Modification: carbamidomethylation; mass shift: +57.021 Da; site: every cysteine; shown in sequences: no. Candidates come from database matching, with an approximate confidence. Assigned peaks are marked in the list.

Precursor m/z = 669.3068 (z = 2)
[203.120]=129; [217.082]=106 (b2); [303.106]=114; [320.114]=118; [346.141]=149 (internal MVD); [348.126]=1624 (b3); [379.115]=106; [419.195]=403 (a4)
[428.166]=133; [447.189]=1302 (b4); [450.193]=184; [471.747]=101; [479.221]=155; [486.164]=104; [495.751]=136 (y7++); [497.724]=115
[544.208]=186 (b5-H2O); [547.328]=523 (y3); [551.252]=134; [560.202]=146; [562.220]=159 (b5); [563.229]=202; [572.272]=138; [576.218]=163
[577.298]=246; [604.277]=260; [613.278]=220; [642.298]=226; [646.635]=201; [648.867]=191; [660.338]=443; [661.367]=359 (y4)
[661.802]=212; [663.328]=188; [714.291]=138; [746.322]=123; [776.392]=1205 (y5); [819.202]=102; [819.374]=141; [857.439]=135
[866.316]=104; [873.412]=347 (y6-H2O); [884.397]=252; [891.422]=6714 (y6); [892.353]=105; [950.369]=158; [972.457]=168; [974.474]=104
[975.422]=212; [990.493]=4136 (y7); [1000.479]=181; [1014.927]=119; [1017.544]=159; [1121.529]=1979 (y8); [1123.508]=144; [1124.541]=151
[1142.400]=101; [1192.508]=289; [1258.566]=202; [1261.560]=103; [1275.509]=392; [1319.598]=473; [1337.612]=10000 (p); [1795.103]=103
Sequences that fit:
- SEMVDDNWK(+86.04)K 80%
- SEMVDDNWKK(+86.04) 10%
Measured neutral mass: 1336.599 Da

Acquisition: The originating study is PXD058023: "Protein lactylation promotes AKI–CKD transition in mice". Source species: Mus musculus. Sample details: material: kidney. Enzyme used for proteolysis: trypsin. These spectra were measured on timsTOF Pro. Fragments with a clear isotope pattern were recalculated as singly charged ions.